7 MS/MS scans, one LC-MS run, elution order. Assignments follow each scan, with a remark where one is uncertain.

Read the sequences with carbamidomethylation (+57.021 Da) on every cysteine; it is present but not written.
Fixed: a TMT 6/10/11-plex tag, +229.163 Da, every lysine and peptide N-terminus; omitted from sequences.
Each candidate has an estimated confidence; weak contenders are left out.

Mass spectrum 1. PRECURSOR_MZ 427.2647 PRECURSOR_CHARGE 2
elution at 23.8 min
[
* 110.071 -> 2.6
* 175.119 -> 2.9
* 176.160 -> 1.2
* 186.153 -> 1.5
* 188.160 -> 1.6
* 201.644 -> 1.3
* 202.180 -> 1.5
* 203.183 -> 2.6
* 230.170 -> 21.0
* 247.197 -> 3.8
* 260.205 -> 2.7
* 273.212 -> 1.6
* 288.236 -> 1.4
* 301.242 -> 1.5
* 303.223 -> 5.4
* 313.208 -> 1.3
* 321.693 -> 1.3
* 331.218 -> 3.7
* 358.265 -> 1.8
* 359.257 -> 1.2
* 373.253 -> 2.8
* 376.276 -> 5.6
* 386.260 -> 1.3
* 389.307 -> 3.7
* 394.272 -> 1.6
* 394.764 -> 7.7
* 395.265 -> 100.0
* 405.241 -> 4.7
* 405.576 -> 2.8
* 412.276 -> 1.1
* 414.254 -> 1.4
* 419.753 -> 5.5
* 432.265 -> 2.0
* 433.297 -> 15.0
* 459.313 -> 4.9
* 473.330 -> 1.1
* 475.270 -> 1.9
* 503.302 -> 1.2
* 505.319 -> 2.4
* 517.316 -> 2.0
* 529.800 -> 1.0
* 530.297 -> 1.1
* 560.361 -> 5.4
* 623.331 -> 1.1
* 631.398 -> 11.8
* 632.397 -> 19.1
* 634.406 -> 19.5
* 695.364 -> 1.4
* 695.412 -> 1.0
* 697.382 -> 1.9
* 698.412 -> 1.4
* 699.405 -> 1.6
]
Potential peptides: no peptide assigned

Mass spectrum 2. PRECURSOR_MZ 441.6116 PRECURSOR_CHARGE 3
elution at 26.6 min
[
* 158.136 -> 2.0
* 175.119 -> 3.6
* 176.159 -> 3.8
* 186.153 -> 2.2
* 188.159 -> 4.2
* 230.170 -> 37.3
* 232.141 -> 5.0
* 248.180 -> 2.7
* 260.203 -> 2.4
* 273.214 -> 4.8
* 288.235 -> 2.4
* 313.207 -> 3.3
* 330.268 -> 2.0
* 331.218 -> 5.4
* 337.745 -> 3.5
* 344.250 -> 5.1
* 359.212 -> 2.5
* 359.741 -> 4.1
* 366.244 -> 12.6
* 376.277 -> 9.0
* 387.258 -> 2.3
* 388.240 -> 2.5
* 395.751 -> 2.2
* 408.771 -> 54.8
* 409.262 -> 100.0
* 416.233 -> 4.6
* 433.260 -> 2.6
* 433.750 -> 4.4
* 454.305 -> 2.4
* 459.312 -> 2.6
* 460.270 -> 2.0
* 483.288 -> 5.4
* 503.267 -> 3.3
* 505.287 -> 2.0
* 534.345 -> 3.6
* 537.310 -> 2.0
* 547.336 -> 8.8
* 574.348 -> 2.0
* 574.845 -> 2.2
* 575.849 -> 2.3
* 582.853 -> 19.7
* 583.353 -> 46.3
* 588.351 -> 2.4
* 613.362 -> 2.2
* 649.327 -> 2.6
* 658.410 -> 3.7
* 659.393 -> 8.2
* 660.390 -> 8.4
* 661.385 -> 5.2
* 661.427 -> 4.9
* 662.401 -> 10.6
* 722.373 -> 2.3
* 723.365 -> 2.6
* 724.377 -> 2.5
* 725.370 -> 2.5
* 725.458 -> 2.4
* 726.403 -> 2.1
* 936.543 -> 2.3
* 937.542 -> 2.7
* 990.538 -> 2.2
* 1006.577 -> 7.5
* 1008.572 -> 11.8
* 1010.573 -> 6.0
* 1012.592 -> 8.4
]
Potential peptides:
  YLRLDGK (0.30)
  another sequence or form (0.70)
Labelled peaks:
230.17 intact tag
331.22 y4++
376.28 y1+
388.24 b4++
409.26 y5++
661.43 y4+
662.40 b3+

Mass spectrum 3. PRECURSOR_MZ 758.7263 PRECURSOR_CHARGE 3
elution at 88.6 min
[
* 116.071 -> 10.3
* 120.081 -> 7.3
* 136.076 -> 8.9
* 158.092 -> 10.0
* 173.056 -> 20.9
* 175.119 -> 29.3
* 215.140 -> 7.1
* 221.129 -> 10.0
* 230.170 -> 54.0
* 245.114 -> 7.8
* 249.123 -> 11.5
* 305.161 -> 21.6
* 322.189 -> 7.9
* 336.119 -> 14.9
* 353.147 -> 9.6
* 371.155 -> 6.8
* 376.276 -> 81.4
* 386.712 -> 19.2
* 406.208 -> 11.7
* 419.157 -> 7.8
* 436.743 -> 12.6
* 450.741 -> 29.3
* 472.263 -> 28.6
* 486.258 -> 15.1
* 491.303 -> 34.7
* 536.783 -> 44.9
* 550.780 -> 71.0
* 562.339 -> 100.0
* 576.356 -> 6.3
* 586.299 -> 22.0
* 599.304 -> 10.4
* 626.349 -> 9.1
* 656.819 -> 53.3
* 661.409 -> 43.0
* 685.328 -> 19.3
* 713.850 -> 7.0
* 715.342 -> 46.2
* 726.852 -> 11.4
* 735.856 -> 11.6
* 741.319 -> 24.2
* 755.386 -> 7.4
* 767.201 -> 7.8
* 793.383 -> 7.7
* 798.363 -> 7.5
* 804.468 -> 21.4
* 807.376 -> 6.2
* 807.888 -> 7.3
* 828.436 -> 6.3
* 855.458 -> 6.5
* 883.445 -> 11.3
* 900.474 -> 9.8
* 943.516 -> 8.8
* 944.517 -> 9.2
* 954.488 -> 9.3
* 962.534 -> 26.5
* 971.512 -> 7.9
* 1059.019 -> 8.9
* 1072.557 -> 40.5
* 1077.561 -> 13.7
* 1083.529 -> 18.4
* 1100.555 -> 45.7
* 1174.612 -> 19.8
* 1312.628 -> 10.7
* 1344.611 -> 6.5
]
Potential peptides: none found

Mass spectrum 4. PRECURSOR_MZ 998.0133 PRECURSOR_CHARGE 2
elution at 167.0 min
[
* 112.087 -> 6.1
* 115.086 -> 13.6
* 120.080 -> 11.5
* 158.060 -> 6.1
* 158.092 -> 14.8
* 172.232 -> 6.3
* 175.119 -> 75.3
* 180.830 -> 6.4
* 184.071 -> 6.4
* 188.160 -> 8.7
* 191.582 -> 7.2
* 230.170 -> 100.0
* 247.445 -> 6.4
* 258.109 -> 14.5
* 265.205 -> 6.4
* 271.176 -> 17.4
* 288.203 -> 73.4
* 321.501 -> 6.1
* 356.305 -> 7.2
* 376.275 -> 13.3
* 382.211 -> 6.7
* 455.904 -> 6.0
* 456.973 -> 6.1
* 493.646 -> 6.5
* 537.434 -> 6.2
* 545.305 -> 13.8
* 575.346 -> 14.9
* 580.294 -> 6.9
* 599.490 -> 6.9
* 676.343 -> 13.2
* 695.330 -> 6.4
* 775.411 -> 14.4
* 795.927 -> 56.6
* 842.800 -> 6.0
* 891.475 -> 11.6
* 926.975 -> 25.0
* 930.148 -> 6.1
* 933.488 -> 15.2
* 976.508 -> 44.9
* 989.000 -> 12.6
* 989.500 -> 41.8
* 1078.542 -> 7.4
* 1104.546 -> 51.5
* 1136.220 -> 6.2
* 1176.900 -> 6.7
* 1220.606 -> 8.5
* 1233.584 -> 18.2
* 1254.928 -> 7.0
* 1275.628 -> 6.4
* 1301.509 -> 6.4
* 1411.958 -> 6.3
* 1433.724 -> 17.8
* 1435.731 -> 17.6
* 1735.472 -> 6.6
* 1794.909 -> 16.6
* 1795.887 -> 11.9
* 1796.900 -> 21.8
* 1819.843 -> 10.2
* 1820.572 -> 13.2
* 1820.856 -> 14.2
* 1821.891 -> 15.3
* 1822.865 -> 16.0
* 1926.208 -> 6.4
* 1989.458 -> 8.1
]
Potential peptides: no peptide assigned

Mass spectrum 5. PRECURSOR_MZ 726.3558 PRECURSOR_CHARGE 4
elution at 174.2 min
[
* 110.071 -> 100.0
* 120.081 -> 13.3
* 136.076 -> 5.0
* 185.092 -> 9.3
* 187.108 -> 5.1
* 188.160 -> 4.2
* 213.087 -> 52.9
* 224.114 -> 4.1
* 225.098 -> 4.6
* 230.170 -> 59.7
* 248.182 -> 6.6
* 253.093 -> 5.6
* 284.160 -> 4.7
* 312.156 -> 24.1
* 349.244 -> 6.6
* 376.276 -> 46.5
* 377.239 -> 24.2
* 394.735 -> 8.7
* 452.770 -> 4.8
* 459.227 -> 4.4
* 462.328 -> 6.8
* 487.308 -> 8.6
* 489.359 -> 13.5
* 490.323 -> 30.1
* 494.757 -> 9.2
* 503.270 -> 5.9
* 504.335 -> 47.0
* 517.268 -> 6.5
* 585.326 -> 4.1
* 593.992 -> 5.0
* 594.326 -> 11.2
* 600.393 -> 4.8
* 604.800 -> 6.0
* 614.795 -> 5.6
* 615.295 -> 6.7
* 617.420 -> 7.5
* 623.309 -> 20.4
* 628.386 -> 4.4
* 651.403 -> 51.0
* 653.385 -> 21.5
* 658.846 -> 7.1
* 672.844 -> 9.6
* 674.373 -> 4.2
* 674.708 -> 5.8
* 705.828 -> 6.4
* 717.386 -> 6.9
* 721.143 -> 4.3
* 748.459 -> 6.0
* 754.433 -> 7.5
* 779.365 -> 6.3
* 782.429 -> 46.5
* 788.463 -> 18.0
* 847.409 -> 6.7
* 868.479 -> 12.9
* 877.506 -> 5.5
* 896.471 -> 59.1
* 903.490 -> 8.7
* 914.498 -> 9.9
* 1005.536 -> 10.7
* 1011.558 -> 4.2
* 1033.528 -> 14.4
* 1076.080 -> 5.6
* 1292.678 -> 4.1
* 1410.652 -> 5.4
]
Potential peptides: none found
Part of the spectrum fits: FIYENHPDVFSDSSMDHFQK (4+), giving y1+ 376.28, b2+ 490.32, y2+ 504.34, y3+ 651.40, b3+ 653.39, b4+ 782.43, y4+ 788.46, b5+ 896.47, y5+ 903.49, b6+ 1033.53, y10+ 1410.65

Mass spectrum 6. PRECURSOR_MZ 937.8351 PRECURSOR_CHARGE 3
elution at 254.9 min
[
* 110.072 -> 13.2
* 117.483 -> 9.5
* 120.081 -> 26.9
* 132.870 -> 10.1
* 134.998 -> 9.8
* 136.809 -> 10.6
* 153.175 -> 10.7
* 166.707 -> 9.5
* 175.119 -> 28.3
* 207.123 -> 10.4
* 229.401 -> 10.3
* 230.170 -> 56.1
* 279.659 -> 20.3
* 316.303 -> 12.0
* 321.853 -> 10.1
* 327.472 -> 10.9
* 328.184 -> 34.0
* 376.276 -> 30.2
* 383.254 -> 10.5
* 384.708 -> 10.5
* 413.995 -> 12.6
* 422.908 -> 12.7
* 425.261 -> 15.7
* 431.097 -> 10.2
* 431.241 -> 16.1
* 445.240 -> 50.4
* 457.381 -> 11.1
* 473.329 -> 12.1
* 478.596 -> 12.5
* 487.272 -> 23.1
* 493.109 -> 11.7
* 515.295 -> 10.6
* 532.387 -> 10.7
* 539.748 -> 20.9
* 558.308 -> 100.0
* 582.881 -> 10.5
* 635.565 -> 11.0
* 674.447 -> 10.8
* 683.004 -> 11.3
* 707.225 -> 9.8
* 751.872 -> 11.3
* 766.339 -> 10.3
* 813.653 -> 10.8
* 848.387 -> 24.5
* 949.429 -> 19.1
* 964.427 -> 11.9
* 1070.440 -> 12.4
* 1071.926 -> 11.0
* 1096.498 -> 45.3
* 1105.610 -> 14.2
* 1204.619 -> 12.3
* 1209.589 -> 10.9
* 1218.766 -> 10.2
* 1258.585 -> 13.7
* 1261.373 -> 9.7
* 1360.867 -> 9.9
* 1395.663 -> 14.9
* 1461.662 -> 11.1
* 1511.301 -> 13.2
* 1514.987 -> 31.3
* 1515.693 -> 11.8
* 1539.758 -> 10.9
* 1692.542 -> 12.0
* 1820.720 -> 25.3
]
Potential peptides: not identified

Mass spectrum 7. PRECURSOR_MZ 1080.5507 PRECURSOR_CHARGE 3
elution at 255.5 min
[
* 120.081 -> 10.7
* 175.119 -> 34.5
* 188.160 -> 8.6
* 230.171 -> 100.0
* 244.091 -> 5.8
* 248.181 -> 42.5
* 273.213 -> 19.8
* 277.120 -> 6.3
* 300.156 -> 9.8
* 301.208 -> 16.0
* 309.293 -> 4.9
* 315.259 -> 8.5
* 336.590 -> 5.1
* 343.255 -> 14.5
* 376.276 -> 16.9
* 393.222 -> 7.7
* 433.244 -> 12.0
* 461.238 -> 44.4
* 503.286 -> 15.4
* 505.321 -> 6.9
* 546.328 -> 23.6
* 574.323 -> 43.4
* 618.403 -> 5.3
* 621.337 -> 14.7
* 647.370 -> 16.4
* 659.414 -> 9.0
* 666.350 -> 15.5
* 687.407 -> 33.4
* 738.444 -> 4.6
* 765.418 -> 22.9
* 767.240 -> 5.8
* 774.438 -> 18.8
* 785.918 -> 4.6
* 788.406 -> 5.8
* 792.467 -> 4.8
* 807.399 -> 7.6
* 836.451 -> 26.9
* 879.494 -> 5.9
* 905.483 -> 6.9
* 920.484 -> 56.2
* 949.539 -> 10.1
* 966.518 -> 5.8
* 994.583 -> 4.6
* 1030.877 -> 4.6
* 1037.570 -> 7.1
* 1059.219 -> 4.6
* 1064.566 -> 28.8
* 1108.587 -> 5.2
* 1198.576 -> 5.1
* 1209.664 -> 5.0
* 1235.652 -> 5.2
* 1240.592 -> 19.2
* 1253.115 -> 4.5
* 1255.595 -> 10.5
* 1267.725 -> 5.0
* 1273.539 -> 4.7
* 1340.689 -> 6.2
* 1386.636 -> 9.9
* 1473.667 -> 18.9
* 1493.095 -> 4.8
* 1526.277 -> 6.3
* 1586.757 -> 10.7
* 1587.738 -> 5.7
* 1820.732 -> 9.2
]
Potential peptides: no peptide assigned

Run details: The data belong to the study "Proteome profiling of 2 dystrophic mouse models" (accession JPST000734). Material from Mus musculus was analysed. Experimental condition: strain: C57BL/6 background; material: tibialis anterior muscle; health: mixed: healthy and Duchenne muscular dystrophy models; time: 80 weeks of age; multiplexed genotypes: wild type, mdx, mdx52 (3 mice each). Proteins were proteolysed with trypsin. Precursors were fragmented using HCD; instrument: Q Exactive.